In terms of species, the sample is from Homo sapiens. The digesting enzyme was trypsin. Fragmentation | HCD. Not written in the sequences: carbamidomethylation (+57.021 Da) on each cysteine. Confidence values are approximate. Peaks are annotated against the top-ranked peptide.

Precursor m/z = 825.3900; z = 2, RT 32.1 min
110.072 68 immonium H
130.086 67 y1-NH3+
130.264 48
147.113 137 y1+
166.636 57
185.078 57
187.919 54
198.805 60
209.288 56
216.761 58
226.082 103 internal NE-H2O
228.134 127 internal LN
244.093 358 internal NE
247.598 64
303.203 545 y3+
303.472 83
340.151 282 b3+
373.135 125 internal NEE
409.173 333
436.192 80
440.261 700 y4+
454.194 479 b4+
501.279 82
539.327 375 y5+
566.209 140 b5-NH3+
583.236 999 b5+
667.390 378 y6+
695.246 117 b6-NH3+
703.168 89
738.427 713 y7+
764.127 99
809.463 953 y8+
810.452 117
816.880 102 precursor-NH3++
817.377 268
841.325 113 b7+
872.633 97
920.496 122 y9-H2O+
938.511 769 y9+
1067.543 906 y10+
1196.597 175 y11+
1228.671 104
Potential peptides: {"(pyro)-QDLNEEEAAQVHGVK": "99%"}
Monoisotopic mass: 1648.7693 Da | Mass error: -2.3 ppm | Cleavages seen: 11 of 14 | From protein: Protein FAM13C (FAM13C, Q8NE31) | Position in protein: 165-179 | Order taken from the database: Q1-L3, G13-V14